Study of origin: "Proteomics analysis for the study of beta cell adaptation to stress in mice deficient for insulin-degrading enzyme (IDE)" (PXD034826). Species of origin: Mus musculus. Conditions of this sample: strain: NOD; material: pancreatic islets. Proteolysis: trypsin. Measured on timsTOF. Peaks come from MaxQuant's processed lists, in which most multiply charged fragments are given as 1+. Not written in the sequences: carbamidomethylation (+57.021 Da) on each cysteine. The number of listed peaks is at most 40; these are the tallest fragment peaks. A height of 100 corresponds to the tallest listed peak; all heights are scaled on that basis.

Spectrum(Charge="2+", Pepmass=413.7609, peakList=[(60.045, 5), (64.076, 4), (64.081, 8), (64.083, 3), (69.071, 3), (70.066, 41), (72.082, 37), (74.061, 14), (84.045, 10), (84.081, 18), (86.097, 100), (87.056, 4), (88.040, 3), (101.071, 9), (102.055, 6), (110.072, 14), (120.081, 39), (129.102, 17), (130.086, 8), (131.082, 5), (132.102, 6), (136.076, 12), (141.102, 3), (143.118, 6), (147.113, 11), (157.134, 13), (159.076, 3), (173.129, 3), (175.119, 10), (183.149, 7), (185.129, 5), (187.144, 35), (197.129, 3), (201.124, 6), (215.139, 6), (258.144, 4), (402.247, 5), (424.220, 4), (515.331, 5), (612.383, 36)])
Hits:
1. TLPLQVR, 90%
Chemical formula: C37H67N11O10 | Calculated monoisotopic mass: 825.5072 Da | Mass error: +0.0 ppm | Matched intensity: 58% | Cleavages seen: 4 of 6 | Order not fixed by the main ion series: T1-L2, Q5-V6
Peak annotations:
imm. P: 70.066
imm. V: 72.082
a1: 74.061
imm. Q-NH3: 84.045
imm. L/I: 86.097
imm. Q: 101.071
y1: 175.119
a2: 187.144
b2-H2O: 197.129
b2: 215.139
y3: 402.247
y4: 515.331
y5: 612.383